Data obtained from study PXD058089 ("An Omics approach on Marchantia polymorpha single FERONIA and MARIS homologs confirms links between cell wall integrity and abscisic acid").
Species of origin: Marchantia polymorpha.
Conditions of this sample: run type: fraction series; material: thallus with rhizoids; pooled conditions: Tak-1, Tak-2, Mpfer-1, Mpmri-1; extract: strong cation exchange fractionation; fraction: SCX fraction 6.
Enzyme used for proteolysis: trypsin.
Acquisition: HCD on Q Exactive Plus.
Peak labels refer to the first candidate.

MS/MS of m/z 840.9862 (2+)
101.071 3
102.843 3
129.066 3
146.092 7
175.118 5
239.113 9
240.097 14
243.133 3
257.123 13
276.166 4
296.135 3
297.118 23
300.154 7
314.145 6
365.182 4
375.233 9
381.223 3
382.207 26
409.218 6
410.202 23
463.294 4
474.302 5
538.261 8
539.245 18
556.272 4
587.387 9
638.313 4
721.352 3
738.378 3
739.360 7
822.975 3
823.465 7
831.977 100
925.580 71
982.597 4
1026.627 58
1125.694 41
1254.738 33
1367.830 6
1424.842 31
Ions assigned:
- a1, 101.071
- y1, 175.118
- b2-18, 239.113
- b2-17, 240.097
- int LE, 243.133
- b2, 257.123
- y2, 276.166
- b3-18, 296.135
- b3-17, 297.118
- int GLE, 300.154
- b3, 314.145
- y3, 375.233
- b4-18, 409.218
- b4-17, 410.202
- y8^2, 463.294
- y4, 474.302
- b5-18, 538.261
- b5-17, 539.245
- b5, 556.272
- y5, 587.387
- b6-17, 638.313
- b7-18, 738.378
- b7-17, 739.360
- p-18^2, 831.977
- y8, 925.580
- y9, 1026.627
- y10, 1125.694
- y11, 1254.738
- y12, 1367.830
- y13, 1424.842
ID: QQGLEVTPQILVVTR [99%]
Mods: none | Calculated monoisotopic mass: 1679.9570 Da | Error: +0.5 ppm | Intensity explained: 89% | Bonds covered: 11 of 14 | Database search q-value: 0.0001 | Protein match: Sucrose synthase (MARPO_0122s0057, A0A2R6W9W3) | Position in protein: 320-334 | Organism: Marchantia polymorpha | Stretches of unproven order: P8-I10